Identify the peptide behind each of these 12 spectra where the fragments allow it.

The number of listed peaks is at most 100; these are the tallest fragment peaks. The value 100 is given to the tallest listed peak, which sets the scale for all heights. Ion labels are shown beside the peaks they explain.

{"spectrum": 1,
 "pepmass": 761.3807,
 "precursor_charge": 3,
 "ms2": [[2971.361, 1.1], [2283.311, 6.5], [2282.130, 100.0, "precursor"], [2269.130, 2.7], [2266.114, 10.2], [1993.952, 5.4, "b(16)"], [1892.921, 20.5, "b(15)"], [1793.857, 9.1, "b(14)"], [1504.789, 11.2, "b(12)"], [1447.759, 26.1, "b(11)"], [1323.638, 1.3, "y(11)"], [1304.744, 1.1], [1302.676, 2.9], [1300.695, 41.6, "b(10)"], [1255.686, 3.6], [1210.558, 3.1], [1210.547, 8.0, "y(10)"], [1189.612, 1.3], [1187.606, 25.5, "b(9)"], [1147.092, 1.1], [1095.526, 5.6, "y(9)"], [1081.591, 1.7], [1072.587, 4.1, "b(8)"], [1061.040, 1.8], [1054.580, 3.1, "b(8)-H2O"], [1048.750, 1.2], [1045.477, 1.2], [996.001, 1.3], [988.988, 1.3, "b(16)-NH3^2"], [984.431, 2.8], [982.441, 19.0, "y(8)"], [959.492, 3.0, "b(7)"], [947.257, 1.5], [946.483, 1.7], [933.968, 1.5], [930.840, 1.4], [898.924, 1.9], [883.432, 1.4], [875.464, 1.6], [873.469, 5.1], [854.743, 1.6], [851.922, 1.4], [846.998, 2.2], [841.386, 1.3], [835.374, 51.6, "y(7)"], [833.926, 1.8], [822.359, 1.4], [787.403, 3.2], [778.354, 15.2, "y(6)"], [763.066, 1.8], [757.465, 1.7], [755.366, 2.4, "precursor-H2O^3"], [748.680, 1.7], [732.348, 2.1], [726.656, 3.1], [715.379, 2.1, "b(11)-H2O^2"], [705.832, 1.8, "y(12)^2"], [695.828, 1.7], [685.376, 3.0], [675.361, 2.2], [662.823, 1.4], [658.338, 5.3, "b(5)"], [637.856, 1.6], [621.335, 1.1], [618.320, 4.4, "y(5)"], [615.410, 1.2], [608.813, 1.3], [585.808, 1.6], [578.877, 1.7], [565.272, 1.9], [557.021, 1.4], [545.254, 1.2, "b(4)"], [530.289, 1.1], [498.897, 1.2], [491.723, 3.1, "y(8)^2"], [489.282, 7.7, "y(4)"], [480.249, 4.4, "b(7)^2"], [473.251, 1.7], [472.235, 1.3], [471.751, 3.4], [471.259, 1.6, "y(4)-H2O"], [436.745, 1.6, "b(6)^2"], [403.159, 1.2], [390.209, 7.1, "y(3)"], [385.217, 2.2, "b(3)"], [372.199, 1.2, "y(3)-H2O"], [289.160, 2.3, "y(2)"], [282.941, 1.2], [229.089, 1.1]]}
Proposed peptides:
1. RLDC(+57.02)LK(+86.04)SLDLFGC(+57.02)EVTNR: fairly high
Mods: carbamidomethylation on C4, hydroxyisobutyrylation on K6 and carbamidomethylation on C13
Formula: C96H160N28O32S2
Precursor mass error: +0.3 ppm
Organism: Mus musculus
Neutral mass: 2281.120 Da

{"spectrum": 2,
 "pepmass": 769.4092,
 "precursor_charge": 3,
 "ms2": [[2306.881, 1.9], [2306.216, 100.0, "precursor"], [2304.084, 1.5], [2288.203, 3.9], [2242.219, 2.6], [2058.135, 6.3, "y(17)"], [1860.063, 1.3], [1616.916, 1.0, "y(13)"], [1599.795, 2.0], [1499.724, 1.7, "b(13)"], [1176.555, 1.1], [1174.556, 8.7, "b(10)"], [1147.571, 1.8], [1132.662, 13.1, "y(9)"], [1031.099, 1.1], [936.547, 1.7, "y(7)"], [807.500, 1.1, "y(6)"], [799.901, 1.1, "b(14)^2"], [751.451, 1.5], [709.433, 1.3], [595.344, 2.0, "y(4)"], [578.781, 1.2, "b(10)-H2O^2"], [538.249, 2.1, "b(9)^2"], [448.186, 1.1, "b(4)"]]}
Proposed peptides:
1. TM(+15.99)QALEFHTVPVEVLAK(+86.04)YK: fairly high
Mods: oxidation on M2 and hydroxyisobutyrylation on K17
Formula: C106H168N24O31S
Precursor mass error: +1.3 ppm
Organism: Mus musculus
Neutral mass: 2305.206 Da

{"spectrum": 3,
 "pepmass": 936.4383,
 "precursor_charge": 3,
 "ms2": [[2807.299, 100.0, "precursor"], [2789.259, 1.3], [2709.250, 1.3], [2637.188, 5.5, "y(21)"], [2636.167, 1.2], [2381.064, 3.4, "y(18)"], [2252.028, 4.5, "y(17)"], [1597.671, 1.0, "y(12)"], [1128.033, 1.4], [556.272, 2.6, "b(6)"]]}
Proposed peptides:
1. VAAGQEPK(+86.04)TELFHC(+57.02)ENEDLVC(+57.02)FK: low
Neutral mass: 2806.293 Da

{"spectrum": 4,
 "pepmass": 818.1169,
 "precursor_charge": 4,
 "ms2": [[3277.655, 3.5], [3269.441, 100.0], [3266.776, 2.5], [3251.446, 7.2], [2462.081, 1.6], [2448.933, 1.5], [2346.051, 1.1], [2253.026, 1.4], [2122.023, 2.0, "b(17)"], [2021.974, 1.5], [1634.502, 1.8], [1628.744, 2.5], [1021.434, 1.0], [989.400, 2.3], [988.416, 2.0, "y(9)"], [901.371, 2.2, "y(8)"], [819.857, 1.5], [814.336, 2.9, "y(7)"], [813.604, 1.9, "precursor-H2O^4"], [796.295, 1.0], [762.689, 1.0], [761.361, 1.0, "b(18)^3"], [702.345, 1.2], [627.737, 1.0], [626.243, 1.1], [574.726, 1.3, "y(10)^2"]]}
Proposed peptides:
1. LPM(+15.99)PYLK(+86.04)DELHHSGWNTC(+57.02)SSC(+57.02)FGDSTK: very low
Neutral mass: 3268.438 Da

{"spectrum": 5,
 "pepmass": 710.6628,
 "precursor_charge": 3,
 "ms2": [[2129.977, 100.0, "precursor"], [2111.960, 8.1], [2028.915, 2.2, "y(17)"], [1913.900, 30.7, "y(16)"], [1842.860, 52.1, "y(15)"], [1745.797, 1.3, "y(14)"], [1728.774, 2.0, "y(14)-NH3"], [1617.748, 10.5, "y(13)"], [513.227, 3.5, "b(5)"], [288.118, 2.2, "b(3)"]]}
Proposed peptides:
1. TDAPQPDVKDEEGK(+86.04)EEEK: very low
2. TDAPQPDVK(+86.04)DEEGKEEEK: very low
The doubt is over which residue is modified.
Neutral mass: 2128.967 Da

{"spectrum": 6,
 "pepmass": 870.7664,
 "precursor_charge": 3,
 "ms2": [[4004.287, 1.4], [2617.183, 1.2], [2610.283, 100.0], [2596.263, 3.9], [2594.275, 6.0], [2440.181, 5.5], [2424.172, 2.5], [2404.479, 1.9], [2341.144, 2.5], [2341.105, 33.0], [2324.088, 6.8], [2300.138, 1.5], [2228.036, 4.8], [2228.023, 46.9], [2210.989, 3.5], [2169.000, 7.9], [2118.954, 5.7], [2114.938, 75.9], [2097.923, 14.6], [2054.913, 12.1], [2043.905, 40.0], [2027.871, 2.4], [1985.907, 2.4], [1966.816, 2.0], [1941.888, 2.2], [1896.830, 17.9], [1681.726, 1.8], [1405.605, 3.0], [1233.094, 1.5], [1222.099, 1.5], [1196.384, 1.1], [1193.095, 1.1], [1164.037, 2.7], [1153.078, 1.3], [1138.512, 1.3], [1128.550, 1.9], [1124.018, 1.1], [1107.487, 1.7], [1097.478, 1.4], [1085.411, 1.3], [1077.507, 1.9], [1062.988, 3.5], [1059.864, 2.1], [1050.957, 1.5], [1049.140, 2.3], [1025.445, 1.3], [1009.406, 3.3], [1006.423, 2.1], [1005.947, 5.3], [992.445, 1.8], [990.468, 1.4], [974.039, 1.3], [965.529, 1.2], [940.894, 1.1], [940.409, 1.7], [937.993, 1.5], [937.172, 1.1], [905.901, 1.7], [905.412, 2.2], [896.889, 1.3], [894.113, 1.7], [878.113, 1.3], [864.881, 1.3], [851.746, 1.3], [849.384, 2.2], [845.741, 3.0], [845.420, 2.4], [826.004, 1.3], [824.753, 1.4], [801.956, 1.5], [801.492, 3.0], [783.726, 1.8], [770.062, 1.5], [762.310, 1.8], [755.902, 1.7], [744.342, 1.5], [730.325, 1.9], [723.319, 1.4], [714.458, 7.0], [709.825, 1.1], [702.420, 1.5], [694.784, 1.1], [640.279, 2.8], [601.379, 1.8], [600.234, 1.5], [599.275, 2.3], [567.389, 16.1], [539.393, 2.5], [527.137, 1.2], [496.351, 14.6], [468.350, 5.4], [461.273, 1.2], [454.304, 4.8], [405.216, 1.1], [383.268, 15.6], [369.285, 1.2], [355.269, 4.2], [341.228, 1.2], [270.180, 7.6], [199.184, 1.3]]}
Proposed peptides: not identified
Neutral mass: 2609.277 Da

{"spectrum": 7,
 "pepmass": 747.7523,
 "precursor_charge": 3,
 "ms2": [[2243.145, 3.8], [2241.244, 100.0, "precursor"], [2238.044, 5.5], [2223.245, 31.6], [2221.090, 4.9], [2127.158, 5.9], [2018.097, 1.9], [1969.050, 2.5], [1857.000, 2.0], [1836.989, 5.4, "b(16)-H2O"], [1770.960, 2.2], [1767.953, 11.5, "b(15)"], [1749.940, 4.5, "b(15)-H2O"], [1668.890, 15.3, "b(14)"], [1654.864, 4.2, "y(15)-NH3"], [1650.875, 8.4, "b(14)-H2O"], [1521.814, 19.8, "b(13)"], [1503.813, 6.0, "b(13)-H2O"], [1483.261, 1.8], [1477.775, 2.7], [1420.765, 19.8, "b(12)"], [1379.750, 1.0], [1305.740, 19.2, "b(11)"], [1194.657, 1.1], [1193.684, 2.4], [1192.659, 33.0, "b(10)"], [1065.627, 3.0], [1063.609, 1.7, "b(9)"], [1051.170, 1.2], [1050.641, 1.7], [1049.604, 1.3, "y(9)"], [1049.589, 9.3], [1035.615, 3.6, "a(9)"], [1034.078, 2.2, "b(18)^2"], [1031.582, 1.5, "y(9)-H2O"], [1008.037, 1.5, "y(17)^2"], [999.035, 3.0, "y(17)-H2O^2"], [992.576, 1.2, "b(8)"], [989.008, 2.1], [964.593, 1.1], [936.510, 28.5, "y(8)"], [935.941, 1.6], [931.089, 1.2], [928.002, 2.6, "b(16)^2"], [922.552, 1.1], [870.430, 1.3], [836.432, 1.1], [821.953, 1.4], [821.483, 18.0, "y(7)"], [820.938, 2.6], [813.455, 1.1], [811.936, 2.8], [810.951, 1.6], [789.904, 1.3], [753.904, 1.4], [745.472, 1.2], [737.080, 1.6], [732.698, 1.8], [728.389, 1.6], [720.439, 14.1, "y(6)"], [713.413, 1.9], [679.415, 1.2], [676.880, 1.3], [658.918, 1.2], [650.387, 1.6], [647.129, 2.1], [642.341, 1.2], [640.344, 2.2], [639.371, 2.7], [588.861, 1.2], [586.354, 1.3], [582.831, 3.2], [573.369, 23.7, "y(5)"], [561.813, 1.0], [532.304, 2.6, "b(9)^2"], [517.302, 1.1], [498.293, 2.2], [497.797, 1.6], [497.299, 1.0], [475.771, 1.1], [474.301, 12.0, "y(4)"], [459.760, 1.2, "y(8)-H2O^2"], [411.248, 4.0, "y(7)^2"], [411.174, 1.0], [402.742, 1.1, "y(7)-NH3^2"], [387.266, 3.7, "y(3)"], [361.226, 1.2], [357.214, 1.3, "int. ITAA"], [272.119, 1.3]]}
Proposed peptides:
1. LLEK(+86.04)HITAAEIDTFVSLVR: fairly high
Mods: hydroxyisobutyrylation on K4
Formula: C102H169N25O31
Precursor mass error: -2.9 ppm
Organism: Mus musculus
Neutral mass: 2240.235 Da

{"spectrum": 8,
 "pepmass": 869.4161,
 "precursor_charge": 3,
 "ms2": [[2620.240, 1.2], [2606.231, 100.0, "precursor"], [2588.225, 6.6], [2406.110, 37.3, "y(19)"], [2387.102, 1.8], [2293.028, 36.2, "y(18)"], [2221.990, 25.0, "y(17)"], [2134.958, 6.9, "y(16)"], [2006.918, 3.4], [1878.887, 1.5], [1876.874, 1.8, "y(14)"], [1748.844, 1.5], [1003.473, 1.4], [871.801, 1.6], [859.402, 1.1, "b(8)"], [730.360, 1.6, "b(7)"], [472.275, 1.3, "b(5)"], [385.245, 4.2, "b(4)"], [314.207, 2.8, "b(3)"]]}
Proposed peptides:
1. SLIASEEEYSTK(+86.04)EDKYEEEIK: very low
2. SLIASEEEYSTKEDK(+86.04)YEEEIK: very low
The doubt is over which residue is modified.
Neutral mass: 2605.226 Da

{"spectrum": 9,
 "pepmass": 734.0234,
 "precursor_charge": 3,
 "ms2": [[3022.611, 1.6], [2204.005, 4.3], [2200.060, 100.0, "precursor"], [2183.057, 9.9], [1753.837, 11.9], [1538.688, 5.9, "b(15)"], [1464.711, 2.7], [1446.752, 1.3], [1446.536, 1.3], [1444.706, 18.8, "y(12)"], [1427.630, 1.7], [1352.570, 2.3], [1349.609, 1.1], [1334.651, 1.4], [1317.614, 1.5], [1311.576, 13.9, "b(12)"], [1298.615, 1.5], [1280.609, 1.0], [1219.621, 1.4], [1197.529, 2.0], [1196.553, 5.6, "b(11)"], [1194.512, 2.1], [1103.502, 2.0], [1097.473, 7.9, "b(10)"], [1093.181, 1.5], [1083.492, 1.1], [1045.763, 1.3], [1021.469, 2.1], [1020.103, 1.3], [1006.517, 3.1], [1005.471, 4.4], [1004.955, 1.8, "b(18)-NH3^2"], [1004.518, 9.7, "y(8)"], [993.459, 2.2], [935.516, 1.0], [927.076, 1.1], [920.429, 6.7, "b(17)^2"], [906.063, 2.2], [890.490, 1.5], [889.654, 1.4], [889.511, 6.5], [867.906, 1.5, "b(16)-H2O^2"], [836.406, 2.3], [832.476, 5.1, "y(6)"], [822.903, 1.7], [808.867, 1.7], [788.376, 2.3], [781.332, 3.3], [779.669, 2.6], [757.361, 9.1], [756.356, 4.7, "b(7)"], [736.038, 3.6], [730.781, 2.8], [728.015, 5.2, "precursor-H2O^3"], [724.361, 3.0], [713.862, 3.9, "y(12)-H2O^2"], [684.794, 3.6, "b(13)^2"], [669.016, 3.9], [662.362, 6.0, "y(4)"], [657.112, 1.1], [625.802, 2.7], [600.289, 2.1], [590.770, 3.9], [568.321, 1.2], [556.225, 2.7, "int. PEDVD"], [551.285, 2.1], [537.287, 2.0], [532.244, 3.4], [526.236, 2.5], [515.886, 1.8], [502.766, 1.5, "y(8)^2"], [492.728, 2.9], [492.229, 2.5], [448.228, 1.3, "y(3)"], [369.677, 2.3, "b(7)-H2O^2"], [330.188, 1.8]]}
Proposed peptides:
1. KEASDPQPEDVDGGLK(+86.04)SWR: low
Neutral mass: 2199.048 Da

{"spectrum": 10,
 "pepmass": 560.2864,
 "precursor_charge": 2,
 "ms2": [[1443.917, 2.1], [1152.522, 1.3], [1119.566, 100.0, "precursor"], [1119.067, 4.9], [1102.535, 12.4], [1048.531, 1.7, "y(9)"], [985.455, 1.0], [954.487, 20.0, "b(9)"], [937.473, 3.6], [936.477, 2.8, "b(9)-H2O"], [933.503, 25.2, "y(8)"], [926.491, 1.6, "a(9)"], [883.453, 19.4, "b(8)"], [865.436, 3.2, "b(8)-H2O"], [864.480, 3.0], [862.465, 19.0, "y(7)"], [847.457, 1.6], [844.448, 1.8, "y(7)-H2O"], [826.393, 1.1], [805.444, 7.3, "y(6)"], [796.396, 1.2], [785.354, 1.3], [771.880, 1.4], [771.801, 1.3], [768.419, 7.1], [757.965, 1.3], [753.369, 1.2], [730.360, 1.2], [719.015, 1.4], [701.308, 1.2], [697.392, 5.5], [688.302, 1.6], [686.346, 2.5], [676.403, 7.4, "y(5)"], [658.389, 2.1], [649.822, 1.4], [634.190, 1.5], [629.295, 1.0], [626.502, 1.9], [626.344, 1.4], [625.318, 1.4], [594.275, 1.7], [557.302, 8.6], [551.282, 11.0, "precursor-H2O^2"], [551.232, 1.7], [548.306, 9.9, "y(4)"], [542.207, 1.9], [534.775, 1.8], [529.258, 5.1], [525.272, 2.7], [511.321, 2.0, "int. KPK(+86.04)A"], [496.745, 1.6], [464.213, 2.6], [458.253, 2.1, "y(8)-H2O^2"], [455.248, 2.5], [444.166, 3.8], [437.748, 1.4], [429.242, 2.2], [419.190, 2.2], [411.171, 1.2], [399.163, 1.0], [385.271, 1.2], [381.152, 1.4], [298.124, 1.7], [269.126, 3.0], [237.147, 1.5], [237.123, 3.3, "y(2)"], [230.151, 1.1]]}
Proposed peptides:
1. ADAGEKPK(+86.04)AF: fairly high
Mods: hydroxyisobutyrylation on K8
Formula: C50H78N12O17
Precursor mass error: -2.3 ppm
Organism: Mus musculus
Neutral mass: 1118.558 Da

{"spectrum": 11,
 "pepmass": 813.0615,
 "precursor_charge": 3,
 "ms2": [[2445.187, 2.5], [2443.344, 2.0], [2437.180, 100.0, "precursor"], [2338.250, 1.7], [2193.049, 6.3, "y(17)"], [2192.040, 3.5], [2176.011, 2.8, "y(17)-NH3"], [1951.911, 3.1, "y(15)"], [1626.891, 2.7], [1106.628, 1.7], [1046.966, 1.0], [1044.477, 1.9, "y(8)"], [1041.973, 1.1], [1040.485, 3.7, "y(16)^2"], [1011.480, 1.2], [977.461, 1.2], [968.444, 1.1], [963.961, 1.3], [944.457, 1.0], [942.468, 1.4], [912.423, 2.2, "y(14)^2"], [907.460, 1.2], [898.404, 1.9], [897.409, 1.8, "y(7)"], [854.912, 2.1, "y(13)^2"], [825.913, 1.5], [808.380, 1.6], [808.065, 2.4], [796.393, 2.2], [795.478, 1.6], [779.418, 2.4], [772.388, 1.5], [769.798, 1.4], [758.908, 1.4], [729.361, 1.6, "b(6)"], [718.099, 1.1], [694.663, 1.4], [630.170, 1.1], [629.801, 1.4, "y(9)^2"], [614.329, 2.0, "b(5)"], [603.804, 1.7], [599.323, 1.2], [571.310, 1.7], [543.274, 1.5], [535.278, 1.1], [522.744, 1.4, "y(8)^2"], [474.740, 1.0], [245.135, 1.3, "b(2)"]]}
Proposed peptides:
1. MLLQQDLSSYK(+86.04)FPHLHSC(+57.02)F: low
Neutral mass: 2436.163 Da

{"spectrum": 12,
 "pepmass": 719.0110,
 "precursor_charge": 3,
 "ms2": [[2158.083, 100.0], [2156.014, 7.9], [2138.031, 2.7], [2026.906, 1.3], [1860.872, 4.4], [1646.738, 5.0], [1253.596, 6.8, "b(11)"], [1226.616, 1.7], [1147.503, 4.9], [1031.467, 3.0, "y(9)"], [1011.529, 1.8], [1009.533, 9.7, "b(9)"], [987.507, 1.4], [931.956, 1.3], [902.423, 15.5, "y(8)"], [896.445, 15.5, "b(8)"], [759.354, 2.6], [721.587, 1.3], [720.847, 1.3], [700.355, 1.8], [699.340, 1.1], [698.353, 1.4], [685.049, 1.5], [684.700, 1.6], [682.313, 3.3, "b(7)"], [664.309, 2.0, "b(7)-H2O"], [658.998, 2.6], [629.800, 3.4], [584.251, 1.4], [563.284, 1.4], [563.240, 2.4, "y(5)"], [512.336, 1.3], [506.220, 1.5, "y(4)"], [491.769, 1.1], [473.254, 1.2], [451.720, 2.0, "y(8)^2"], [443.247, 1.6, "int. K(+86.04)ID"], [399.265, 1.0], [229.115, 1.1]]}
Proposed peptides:
1. HESGASIK(+86.04)IDEPLEGSEDR: low
Neutral mass: 2154.011 Da

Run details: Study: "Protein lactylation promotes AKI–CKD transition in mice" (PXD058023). Biological source: Mus musculus. Digested with trypsin. Acquisition was done on timsTOF Pro. Peaks come from MaxQuant's processed lists, in which most multiply charged fragments are given as 1+.